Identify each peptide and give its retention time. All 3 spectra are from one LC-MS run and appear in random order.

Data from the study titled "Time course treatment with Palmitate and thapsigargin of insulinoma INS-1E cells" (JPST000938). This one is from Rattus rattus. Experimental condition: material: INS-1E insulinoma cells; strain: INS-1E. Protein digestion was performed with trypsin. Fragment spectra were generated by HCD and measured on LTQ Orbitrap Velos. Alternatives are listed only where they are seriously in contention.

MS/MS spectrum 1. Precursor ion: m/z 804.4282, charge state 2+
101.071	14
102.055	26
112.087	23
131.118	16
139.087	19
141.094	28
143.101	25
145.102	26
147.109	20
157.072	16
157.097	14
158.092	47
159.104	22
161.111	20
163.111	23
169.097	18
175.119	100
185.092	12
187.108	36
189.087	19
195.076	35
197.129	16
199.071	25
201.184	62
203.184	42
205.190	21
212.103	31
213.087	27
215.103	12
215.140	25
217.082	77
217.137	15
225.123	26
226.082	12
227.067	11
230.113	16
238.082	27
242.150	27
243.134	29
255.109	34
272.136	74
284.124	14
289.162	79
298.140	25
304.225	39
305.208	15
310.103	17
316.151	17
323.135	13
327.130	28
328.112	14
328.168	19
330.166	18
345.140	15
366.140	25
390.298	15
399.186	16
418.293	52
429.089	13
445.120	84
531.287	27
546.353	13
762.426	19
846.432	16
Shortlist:
1. (itraq8)-LQTDVSELENR (99%)
Labelled peaks: 175.119 -> y1+; 289.162 -> y2+; 531.287 -> y4+; 846.432 -> y7+; 418.293 -> b1+; 546.353 -> b2+; 762.426 -> b4+; 158.092 -> y1-NH3+; 272.136 -> y2-NH3+; 390.298 -> a1+; 298.140 -> int TDV-H2O; 316.151 -> int TDV; 327.130 -> int QTD-H2O; 330.166 -> int SEL; 345.140 -> int QTD; 101.071 -> imm Q; 102.055 -> imm E; 112.087 -> imm R-NH3; 305.208 -> intact tag
Elution time: 60.2 minutes

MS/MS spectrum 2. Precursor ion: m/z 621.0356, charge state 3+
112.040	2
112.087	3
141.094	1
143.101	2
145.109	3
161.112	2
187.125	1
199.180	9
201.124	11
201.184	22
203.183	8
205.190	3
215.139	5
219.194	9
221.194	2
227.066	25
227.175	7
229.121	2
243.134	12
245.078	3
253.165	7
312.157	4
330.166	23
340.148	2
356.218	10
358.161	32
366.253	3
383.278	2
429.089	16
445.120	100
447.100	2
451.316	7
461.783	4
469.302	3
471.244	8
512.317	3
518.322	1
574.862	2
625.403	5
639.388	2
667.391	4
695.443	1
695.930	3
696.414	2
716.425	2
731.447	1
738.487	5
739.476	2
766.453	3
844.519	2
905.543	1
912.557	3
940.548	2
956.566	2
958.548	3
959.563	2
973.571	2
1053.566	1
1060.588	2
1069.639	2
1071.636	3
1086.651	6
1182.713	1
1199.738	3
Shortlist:
1. (ac)-SDILLELLRVSEK(itraq8) (99%)
Labelled peaks: 451.316 -> y1+; 667.391 -> y3+; 766.453 -> y4+; 461.783 -> y5++; 518.322 -> y6++; 574.862 -> y7++; 639.388 -> y8++; 695.930 -> y9++; 245.078 -> b2+; 358.161 -> b3+; 471.244 -> b4+; 905.543 -> y5-NH3+; 227.066 -> b2-H2O+; 340.148 -> b3-H2O+; 330.166 -> a3+; 356.218 -> int LLE; 383.278 -> int LLR; 469.302 -> int ILLE; 512.317 -> int ELLR; 112.087 -> imm R-NH3
Elution time: 95.3 minutes

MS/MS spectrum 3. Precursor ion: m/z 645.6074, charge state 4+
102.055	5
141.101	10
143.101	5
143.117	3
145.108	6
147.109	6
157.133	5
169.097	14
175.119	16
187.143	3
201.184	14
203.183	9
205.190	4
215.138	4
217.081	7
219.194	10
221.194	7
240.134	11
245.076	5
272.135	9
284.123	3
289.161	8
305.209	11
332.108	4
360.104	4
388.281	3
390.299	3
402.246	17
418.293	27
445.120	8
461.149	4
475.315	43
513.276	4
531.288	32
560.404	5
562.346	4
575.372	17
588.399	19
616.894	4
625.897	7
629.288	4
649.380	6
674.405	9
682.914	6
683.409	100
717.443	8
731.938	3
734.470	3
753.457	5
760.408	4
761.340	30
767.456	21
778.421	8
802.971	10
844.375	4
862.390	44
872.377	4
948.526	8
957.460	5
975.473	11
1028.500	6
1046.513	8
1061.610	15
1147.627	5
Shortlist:
1. (itraq8)-LGIEK(itraq8)TDPAALTDDEINR (99%)
Labelled peaks: 175.119 -> y1+; 289.161 -> y2+; 402.246 -> y3+; 531.288 -> y4+; 761.340 -> y6+; 862.390 -> y7+; 975.473 -> y8+; 1046.513 -> y9+; 418.293 -> b1+; 475.315 -> b2+; 588.399 -> b3+; 717.443 -> b4+; 575.372 -> b5++; 625.897 -> b6++; 683.409 -> b7++; 731.938 -> b8++; 767.456 -> b9++; 802.971 -> b10++; 272.135 -> y2-NH3+; 513.276 -> y4-H2O+; 629.288 -> y5-NH3+; 844.375 -> y7-H2O+; 957.460 -> y8-H2O+; 1028.500 -> y9-H2O+; 616.894 -> b6-H2O++; 674.405 -> b7-H2O++; 390.299 -> a1+; 560.404 -> a3+; 141.101 -> int PA-CO; 169.097 -> int PA; 187.143 -> int LT-CO; 215.138 -> int LT; 217.081 -> int TD; 240.134 -> int PAA; 245.076 -> int DE; 284.123 -> int DPA; 332.108 -> int TDD; 360.104 -> int DDE; 461.149 -> int TDDE; 562.346 -> int EK(itraq8); 649.380 -> int K(itraq8)TD; 778.421 -> int EK(itraq8)TD; 102.055 -> imm E; 305.209 -> intact tag
Elution time: 61.4 minutes